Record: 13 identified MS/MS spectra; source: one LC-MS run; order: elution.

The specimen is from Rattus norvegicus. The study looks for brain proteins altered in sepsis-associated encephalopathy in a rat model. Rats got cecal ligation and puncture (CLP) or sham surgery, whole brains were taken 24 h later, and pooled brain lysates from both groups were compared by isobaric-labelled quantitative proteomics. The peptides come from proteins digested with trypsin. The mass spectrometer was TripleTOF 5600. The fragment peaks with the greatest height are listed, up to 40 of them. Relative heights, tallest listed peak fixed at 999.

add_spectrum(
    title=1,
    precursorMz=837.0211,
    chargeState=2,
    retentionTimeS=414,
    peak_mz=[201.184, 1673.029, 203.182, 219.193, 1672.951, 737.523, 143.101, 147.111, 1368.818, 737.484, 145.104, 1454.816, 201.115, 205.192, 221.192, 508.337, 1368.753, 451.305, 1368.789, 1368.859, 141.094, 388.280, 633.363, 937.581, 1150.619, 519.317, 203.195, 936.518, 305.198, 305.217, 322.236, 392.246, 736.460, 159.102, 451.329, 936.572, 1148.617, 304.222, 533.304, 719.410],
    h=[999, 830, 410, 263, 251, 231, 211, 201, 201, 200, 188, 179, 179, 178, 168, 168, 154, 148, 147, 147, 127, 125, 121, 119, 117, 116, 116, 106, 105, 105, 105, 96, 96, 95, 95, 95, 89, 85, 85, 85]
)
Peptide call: (itraq8)-K(itraq8)AEVEGK(itraq8), 85%
Calculated mass: 1672.0287 Da | Precursor mass error: -0.7 ppm | Protein: Heterogeneous nuclear ribonucleoprotein U (Hnrnpu, Q6IMY8) | Protein's organism: Rattus norvegicus | Stretches of unproven order: A2-E3, V4-E5, G6-K7
Marked peaks: 508.34 = y2, 736.46 = y4, 936.52 = y6, 737.52 = b1, 937.58 = b3, 719.41 = y4-17, 1673.03 = precursor

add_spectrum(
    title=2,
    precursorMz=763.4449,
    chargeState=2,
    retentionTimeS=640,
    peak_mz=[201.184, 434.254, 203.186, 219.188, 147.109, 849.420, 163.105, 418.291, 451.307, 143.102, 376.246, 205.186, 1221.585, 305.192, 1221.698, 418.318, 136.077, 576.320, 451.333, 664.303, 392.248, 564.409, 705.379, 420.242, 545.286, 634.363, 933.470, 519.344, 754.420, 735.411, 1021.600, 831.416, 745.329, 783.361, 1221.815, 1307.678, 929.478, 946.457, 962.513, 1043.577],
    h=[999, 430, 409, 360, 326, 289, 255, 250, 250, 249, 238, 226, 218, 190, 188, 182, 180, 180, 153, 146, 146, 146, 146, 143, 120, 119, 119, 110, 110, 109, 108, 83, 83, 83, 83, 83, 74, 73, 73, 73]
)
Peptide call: (itraq8)-EAAESGIIK(itraq8), 99%
Calculated mass: 1524.8973 Da | Precursor mass error: -14.4 ppm | Protein: Protein MON2 homolog (Mon2, D3ZCG3) | Protein's organism: Rattus norvegicus | Stretches of unproven order: S5-G6, I8-K9
Marked peaks: 564.41 = y2, 1021.60 = y7, 434.25 = b1, 576.32 = b3, 705.38 = b4, 849.42 = b6, 962.51 = b7, 831.42 = b6-18

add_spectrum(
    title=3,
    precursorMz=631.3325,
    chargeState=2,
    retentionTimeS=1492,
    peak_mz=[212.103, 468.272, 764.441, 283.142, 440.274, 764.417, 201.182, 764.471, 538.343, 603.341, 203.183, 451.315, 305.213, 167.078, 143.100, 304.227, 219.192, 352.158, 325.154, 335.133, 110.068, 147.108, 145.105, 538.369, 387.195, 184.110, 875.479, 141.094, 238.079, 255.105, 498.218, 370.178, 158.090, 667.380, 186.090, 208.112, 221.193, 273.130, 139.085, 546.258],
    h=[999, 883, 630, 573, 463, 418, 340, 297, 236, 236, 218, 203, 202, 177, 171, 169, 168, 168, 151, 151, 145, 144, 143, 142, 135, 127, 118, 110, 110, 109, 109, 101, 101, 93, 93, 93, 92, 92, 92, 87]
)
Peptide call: (ac)-AEPSAPESK(itraq8), 90%
Calculated mass: 1260.6505 Da | Precursor mass error: -0.0 ppm | Stretches of unproven order: A1-A5
Marked peaks: 451.32 = y1, 538.34 = y2, 667.38 = y3, 764.44 = y4, 498.22 = b5, 305.21 = cleaved tag

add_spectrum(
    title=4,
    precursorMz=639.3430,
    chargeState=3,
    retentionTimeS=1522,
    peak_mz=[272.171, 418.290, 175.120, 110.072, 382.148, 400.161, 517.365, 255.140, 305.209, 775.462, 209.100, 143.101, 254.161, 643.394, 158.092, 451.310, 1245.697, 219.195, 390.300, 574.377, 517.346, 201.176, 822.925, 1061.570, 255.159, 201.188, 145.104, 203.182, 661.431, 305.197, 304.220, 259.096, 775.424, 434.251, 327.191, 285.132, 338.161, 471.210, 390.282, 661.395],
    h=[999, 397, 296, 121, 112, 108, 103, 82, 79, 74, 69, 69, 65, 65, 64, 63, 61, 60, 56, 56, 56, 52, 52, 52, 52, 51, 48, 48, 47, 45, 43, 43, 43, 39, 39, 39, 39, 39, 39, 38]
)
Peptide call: (itraq8)-IVGSNASQLAHFDPR, 99%
Calculated mass: 1915.0219 Da | Precursor mass error: -7.7 ppm | Protein: Glycerol-3-phosphate dehydrogenase [NAD(+)], cytoplasmic (Gpd1, O35077) | Protein's organism: Rattus norvegicus | Stretches of unproven order: A6-Q8, L9-A10, H11-D13
Marked peaks: 175.12 = y1, 272.17 = y2, 418.29 = b1, 517.37 = b2, 574.38 = b3, 661.43 = b4, 775.46 = b5, 1061.57 = b8, 1245.70 = b10, 822.93 = b13^2, 158.09 = y1-17, 254.16 = y2-18, 255.14 = y2-17, 643.39 = b4-18, 390.30 = a1, 209.10 = internal-AH, 285.13 = internal-HF, 400.16 = internal-HFD, 110.07 = immonium H, 305.21 = cleaved tag

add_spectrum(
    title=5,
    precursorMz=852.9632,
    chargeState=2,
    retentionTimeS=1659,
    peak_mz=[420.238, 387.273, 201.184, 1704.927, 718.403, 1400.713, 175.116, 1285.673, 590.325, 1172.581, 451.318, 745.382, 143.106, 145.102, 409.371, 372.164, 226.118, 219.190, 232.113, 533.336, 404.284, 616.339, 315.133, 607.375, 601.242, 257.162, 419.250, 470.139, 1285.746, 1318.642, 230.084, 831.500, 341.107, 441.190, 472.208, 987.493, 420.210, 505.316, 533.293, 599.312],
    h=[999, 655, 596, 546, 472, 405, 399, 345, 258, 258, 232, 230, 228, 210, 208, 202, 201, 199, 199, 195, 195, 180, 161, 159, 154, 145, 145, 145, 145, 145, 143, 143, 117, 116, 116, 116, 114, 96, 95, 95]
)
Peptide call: (itraq8)-DLGQIEENDLVR, 99%
Calculated mass: 1703.8997 Da | Precursor mass error: +7.1 ppm | Protein: Disco-interacting protein 2 homolog B (Dip2b, A0ABK0M0J6) | Protein's organism: Rattus norvegicus | Stretches of unproven order: G3-Q4, I5-E6, N8-D9, L10-V11
Marked peaks: 175.12 = y1, 387.27 = y3, 616.34 = y5, 745.38 = y6, 1172.58 = y10, 1285.67 = y11, 420.24 = b1, 718.40 = b4, 1318.64 = b9, 257.16 = y2-17, 599.31 = y5-17

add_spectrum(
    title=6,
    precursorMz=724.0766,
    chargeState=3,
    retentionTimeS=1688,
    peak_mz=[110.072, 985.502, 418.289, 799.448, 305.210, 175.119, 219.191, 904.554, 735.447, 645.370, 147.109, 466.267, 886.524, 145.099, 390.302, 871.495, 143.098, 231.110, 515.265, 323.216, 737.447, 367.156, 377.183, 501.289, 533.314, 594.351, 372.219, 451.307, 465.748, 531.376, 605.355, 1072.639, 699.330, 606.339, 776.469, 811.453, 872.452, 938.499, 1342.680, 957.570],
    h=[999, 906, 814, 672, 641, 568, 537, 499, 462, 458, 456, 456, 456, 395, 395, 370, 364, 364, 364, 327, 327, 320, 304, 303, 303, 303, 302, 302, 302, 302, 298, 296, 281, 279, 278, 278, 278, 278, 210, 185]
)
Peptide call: (itraq8)-LISASQPALPQDGAQTLR, 90%
Calculated mass: 2169.2060 Da | Precursor mass error: +0.9 ppm | Protein: Potassium/sodium hyperpolarization-activated cyclic nucleotide-gated channel 4 (Hcn4, Q9JKA7) | Protein's organism: Rattus norvegicus | Stretches of unproven order: S3-S5, P7-A8, P10-D12, G13-L17
Marked peaks: 175.12 = y1, 645.37 = y6, 985.50 = y9, 418.29 = b1, 531.38 = b2, 776.47 = b5, 904.55 = b6, 1072.64 = b8, 372.22 = y3-17, 886.52 = b6-18, 390.30 = a1, 305.21 = cleaved tag

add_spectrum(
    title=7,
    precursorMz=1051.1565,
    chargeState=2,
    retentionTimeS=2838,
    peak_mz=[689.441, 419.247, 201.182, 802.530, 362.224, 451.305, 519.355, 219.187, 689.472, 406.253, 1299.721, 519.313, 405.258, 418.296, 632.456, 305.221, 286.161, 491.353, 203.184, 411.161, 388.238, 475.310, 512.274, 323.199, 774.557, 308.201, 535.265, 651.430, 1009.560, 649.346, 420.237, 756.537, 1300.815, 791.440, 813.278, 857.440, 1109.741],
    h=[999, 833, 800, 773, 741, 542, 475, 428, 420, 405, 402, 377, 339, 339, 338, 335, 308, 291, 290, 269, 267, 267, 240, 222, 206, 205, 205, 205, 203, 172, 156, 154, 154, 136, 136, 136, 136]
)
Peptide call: (itraq8)-TLLGLPPLPEDSIK(itraq8), 90%
Calculated mass: 2100.2656 Da | Precursor mass error: +15.6 ppm | Protein: Striatin-interacting protein 1 (Strip1, G3V8E2) | Protein's organism: Rattus norvegicus | Stretches of unproven order: L2-G4, P6-L8, P9-D11, S12-K14
Marked peaks: 651.43 = y3, 1299.72 = y9, 406.25 = b1, 689.44 = b4, 802.53 = b5, 1109.74 = b8, 491.35 = a2

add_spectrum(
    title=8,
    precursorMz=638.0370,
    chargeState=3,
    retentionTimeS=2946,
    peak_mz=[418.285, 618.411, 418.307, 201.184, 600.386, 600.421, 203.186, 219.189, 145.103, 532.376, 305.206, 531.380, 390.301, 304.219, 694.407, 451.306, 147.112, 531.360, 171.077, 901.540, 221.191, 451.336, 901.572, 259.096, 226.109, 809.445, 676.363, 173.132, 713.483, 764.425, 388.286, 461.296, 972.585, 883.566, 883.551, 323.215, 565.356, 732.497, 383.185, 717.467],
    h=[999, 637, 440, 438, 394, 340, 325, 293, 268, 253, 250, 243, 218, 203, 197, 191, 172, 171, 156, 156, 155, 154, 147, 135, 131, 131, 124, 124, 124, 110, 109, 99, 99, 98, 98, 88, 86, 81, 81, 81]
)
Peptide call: (itraq8)-LISLTSALDENK(itraq8), 90%
Calculated mass: 1911.1138 Da | Precursor mass error: -12.9 ppm | Protein: Mitochondrial proton/calcium exchanger protein (Letm1, Q5XIN6) | Protein's organism: Rattus norvegicus | Stretches of unproven order: L1-I2, L4-L8, N11-K12
Marked peaks: 565.36 = y2, 694.41 = y3, 809.45 = y4, 531.38 = b2, 618.41 = b3, 713.48 = b4-18, 901.57 = b6-18, 972.59 = b7-18, 390.30 = a1

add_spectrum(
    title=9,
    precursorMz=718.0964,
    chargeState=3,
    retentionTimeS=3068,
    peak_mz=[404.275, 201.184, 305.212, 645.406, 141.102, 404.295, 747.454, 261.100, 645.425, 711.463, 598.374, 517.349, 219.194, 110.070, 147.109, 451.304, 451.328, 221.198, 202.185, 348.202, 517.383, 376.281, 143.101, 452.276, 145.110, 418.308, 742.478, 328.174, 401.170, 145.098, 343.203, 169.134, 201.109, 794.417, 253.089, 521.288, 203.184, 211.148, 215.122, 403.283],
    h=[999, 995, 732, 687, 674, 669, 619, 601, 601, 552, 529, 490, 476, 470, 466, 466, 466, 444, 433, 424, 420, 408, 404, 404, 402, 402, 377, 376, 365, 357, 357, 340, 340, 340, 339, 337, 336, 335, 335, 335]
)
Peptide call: (itraq8)-VLQPVDGEVSILFK(itraq8), 90%
Calculated mass: 2151.2765 Da | Precursor mass error: -4.2 ppm | Protein: CD166 antigen (Alcam, O35112) | Protein's organism: Rattus norvegicus | Stretches of unproven order: L2-Q3, V5-I11, L12-K14
Marked peaks: 711.46 = y3, 404.28 = b1, 645.43 = b3, 742.48 = b4, 376.28 = a1, 305.21 = cleaved tag

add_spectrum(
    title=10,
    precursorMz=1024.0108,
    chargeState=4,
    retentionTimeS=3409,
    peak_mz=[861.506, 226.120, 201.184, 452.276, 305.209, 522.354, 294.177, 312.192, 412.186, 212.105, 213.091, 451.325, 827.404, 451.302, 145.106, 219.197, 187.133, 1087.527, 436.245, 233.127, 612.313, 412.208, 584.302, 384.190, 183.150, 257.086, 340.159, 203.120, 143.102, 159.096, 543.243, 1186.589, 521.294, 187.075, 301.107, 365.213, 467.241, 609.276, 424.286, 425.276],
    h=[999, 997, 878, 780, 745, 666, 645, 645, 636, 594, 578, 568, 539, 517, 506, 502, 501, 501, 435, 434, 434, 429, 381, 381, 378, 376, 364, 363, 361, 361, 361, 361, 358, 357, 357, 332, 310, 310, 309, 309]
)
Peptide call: (itraq8)-FC(cam)ASGPYVGEDC(cam)PQWMVPITISTSEDPNQAK(itraq8), 90%
Calculated mass: 4091.9528 Da | Precursor mass error: +15.0 ppm | Protein: Aminopeptidase (Npepps, F1M9V7) | Protein's organism: Rattus norvegicus | Stretches of unproven order: A3-G5, P6-Y7, G9-D26, P27-Q29
Marked peaks: 451.33 = y1, 522.35 = y2, 861.51 = y5, 452.28 = b1, 612.31 = b2, 827.40 = b5, 1087.53 = b7, 1186.59 = b8, 424.29 = a1, 312.19 = internal-PIT, 425.28 = internal-PITI, 543.24 = internal-PQWM

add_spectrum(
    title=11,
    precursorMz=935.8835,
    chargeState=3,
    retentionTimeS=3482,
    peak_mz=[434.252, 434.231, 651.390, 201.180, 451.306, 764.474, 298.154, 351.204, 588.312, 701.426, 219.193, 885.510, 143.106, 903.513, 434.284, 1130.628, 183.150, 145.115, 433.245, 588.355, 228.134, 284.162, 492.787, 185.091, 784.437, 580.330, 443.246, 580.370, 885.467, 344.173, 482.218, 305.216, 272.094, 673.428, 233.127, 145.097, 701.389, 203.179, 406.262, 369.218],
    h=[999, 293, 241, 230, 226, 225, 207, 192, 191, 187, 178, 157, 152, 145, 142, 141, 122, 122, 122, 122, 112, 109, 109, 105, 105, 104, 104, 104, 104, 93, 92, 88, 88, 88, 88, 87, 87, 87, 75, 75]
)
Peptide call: (itraq8)-EPGITTVQVLSPLSDSILAEK(itraq8), 90%
Calculated mass: 2804.5996 Da | Precursor mass error: +10.3 ppm | Protein: Transmembrane protein 132B (Tmem132b, A0A0G2K3D9) | Protein's organism: Rattus norvegicus | Stretches of unproven order: P2-I4, V7-Q8, V9-I17, E20-K21
Marked peaks: 580.37 = y2, 651.39 = y3, 764.47 = y4, 434.25 = b1, 701.43 = b4, 903.51 = b6, 1130.63 = b8, 434.28 = y1-17, 784.44 = b5-18, 885.51 = b6-18, 406.26 = a1, 185.09 = internal-SP, 228.13 = internal-VQ

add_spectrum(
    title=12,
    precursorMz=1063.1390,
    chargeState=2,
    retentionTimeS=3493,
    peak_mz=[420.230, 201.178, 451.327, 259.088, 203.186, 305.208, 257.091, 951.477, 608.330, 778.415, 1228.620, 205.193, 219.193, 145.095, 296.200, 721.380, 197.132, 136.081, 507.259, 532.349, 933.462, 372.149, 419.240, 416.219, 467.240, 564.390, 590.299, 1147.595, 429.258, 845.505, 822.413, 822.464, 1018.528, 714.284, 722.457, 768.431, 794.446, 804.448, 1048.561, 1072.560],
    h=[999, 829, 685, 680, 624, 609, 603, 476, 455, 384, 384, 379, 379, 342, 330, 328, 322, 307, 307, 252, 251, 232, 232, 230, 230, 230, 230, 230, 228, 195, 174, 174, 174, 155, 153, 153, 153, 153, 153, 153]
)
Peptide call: (itraq8)-DSTLTEPVVMALLK(itraq8), 90%
Calculated mass: 2124.2326 Da | Precursor mass error: +14.5 ppm | Protein: Serine/threonine-protein phosphatase 2A 56 kDa regulatory subunit (Ppp2r5c, A0A8I6A0C3) | Protein's organism: Rattus norvegicus | Stretches of unproven order: D1-T3, L4-T5, E6-P7, V8-L13
Marked peaks: 451.33 = y1, 608.33 = b3, 822.46 = b5, 1048.56 = b7, 804.45 = b5-18

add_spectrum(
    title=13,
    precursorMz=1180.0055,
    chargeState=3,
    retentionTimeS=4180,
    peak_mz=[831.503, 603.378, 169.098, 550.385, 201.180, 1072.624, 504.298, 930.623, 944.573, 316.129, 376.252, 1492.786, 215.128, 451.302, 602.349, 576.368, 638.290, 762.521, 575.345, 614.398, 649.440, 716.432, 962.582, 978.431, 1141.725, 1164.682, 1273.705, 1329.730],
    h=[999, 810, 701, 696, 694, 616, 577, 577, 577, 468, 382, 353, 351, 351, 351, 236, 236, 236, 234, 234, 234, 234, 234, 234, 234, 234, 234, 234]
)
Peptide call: (itraq8)-AQVIDLQAEGYWEELLDTTQPAIVVK(itraq8), 90%
Calculated mass: 3536.9228 Da | Precursor mass error: +20.3 ppm | Protein: F-box protein 2 (Fbxo2, A0A8I6A9Y7) | Protein's organism: Rattus norvegicus | Stretches of unproven order: I4-D5, A8-G10, W12-Q20, P21-V24, V25-K26
Marked peaks: 550.39 = y2, 930.62 = y6, 376.25 = b1, 504.30 = b2, 603.38 = b3, 831.50 = b5, 944.57 = b6, 1072.62 = b7, 1329.73 = b10, 1492.79 = b11, 1141.73 = y8-18, 169.10 = internal-PA, 316.13 = internal-WE